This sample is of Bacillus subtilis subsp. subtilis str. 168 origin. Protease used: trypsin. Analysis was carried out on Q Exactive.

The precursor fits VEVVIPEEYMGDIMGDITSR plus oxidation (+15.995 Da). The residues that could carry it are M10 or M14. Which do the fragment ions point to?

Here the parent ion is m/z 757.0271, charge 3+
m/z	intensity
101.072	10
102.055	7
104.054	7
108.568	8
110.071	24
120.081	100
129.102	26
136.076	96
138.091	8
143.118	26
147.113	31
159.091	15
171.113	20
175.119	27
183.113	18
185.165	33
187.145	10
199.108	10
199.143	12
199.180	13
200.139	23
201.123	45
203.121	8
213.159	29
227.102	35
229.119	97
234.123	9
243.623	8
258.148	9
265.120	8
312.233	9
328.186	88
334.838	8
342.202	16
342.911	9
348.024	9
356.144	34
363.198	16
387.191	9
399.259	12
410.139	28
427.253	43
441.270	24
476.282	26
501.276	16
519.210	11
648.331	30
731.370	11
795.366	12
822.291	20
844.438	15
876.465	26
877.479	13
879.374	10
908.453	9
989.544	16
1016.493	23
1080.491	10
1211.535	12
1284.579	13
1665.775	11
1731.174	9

Site = M14; peptide = VEVVIPEEYMGDIM[Oxidation]GDITSR. The assignment to M14 agrees with y7 at 795.366, y8 at 908.453 and y10 at 1080.491, while the assignment to M10 does not.

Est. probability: 0.99
Fragment matches:
- 102.055: immonium E
- 104.054: immonium M
- 136.076: immonium Y
- 175.119: y1
- 201.123: a2
- 229.119: b2
- 328.186: b3
- 356.144: int. PEE
- 363.198: y3
- 399.259: a4
- 427.253: b4
- 441.270: int. EVVI
- 476.282: y4
- 519.210: int. PEEY
- 648.331: y6
- 731.370: y7-CH4SO
- 795.366: y7
- 908.453: y8
- 1016.493: y10-CH4SO
- 1080.491: y10
- 1211.535: y11